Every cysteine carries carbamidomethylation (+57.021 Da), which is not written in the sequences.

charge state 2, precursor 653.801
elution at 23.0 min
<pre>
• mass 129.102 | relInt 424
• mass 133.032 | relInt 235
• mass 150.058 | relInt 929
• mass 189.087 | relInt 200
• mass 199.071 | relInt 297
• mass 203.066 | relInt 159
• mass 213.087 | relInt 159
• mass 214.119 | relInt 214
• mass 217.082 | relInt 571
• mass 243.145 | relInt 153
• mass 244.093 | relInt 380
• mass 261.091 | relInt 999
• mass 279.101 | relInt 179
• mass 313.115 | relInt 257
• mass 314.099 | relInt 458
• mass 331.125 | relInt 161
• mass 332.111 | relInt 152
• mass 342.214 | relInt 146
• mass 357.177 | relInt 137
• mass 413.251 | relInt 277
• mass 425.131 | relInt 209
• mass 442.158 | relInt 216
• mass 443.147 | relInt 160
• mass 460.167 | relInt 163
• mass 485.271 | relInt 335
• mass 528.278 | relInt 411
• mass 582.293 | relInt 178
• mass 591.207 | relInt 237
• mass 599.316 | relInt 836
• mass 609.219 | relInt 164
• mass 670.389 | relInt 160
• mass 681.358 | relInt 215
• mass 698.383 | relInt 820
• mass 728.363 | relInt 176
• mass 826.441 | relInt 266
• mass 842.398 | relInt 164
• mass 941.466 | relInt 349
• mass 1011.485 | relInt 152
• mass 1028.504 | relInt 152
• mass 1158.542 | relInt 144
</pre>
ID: VNKADAVQDSEM
Match confidence: 0.99
Molecular formula: C52H87N15O22S
Monoisotopic mass: 1305.5871 Da
Share of listed intensity explained: 80%
Backbone bonds with an ion: 10 of 11
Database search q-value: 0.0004
Source protein: Elongation factor Tu, mitochondrial (TUFM, P49411)
Species: Homo sapiens
Precursor neutral mass: 1305.587 Da
Termini: one end was not made by the enzyme
Peak annotations: y2-H2O at 261.091 | y1 at 150.058 | b6 at 599.316 | b7 at 698.383 | internal SE at 217.082 | internal DSE-H2O at 314.099 | b5 at 528.278 | internal QD at 244.093 | b9 at 941.466 | internal SE-H2O at 199.071 | b4 at 413.251 | b8 at 826.441 | internal QDS-H2O at 313.115 | y5-H2O at 591.207 | b7-NH3 at 681.358 | b2 at 214.119 | internal SE-CO at 189.087 | y2 at 279.101 | b6-NH3 at 582.293 | y5 at 609.219 | internal QDSE at 460.167 | internal QDS at 331.125 | a7 at 670.389 | internal DS at 203.066 | internal NK at 243.145 | b10 at 1028.504 | internal DSE at 332.111 | b3 at 342.214 | internal ADAV at 357.177

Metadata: Species of origin: Homo sapiens. For digestion, chymotrypsin was used. Instrument: Orbitrap Eclipse; fragmentation: HCD.